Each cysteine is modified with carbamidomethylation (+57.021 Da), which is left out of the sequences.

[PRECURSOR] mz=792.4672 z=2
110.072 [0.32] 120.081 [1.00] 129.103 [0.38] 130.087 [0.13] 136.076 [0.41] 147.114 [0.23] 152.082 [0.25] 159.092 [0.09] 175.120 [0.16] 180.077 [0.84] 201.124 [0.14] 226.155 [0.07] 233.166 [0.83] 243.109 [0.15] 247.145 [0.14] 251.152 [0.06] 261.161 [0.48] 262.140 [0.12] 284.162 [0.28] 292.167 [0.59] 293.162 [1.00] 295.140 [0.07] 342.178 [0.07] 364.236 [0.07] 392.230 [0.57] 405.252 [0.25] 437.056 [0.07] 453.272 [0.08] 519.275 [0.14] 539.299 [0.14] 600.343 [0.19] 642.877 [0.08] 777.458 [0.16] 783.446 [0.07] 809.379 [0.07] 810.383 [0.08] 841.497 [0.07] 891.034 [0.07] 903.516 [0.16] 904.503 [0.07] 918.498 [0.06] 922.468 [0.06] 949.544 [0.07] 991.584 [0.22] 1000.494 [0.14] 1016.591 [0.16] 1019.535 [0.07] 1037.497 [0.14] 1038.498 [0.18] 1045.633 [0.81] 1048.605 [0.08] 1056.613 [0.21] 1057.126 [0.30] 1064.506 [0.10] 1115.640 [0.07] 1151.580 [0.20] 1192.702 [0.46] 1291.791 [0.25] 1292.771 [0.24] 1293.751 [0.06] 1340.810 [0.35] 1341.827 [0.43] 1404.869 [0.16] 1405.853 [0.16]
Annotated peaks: {"imm. H": 110.072, "imm. F": 120.081, "y1-H2O": 129.103, "y1-NH3": 130.087, "y1": 147.114, "a1": 152.082, "b1": 180.077, "int LS": 201.124, "int FL-CO": 233.166, "int VF": 247.145, "int FL": 261.161, "b2": 293.162, "a3": 364.236, "b3": 392.230, "int PLLE": 453.272, "b4": 539.299, "int PLLEF": 600.343, "y9": 1045.633, "y10": 1192.702}
Proposed peptide: (ac)-HLVFPLLEFLSVK [90%]
PTMs: acetylation on the N-terminus | Calculated mass: 1582.9123 Da | Explained intensity: 53% | Protein: Eukaryotic translation initiation factor 3 subunit E (EIF3E, P60228)

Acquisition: The sample analysed here came from Homo sapiens. The enzyme used for digestion was trypsin. Tandem mass spectra were obtained by HCD.